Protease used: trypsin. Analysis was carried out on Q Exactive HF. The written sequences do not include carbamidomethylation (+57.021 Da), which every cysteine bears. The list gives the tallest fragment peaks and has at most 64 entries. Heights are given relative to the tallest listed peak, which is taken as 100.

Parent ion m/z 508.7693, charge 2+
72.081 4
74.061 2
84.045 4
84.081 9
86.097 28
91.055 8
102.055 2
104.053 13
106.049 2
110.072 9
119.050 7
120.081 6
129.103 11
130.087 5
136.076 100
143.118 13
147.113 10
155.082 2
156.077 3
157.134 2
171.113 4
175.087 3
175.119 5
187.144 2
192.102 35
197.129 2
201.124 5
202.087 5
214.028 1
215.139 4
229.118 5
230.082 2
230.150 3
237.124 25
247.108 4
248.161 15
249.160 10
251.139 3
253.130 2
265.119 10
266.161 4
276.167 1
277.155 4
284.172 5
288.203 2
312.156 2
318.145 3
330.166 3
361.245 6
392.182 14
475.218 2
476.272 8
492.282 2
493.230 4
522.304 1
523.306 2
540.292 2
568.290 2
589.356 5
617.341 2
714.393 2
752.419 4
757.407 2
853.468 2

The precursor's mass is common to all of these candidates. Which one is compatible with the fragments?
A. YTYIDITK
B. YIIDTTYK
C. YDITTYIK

Final answer: A, YTYIDITK. The counts of b and y ions that match are 8 for A, 3 for B and 4 for C.

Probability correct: 99%
Labelled peaks:
ion	m/z
imm Y	136.076
imm L/I	86.097
a2	237.124
y2	248.161
YID internal	392.182
y1-H2O	129.103
b2	265.119
YI-CO internal	249.160
y1	147.113
imm K-NH3	84.081
y4	476.272
y3	361.245
ID-CO internal	201.124
y5	589.356
y1-NH3	130.087
ID internal	229.118
YI internal	277.155
b2-H2O	247.108
TYID internal	493.230
IT internal	215.139
y6	752.419
y2-H2O	230.150
DIT internal	330.166
y7	853.468
DIT-H2O internal	312.156
IT-H2O internal	197.129
imm T	74.061
IT-CO internal	187.144